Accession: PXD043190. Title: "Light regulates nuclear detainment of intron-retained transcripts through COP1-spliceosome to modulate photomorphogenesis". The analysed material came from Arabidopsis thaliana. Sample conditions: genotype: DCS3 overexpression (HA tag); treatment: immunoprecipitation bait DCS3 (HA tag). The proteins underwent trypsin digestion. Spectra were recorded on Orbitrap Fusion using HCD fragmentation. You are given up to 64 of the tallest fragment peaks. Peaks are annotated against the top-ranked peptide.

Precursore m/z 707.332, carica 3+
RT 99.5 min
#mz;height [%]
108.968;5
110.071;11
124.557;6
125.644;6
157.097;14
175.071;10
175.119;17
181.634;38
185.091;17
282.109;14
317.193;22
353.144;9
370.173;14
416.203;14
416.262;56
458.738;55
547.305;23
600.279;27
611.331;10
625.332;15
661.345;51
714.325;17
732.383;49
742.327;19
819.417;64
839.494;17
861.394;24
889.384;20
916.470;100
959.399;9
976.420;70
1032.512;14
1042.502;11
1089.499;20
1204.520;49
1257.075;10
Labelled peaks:
  916.470 y9
  976.420 b8
  819.417 y8
  416.262 y4
  458.738 y9^2+
  661.345 y6
  732.383 y7
  1204.520 b10
  600.279 b5
  861.394 b7
  547.305 y5
  317.193 y3
  1089.499 b9
  714.325 b6
  185.091 int(PS)
  175.119 y1
  370.173 int(PSAN)
  157.097 int(PS-CO)
  110.071 imm H
  175.071 a2
  959.399 b8-NH3
Suggested sequence: DSIFHNFDIDPSANMVAAR (0.99)
Modifications: none; Precursor neutral mass: 2118.974 Da